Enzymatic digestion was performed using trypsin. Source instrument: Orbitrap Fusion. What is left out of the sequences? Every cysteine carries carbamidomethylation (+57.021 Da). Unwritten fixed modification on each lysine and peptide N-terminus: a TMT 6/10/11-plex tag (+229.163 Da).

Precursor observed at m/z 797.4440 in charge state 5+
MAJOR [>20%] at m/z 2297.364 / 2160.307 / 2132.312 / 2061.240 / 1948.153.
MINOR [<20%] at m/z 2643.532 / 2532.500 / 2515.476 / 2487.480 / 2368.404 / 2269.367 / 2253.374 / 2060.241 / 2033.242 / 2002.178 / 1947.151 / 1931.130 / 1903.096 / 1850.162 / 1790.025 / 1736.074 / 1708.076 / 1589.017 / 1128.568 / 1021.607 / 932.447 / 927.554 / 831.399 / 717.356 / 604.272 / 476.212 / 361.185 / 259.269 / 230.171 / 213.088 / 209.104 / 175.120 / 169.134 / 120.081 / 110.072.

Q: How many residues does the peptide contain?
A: The peptide is 30 residues long.

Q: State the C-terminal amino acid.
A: The residue is arginine (R).

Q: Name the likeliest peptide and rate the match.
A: IFFIRDPLKFPDLVHAFQPDPVTNIQDGER
Reliability: 0.90

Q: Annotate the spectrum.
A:
110.072 → immonium H
120.081 → immonium F
175.120 → y1
209.104 → internal HA
213.088 → internal DP
230.171 → intact tag
361.185 → y3
476.212 → y4
604.272 → y5
717.356 → y6
831.399 → y7
927.554 → internal PLKFPD
932.447 → y8
1021.607 → b6
1128.568 → y10
1589.017 → b9
1708.076 → a10
1736.074 → b10
1931.130 → b12-NH3
1948.153 → b12
2033.242 → a13
2061.240 → b13
2132.312 → a14
2160.307 → b14
2269.367 → a15
2297.364 → b15
2368.404 → b16
2487.480 → a17
2515.476 → b17
2643.532 → b18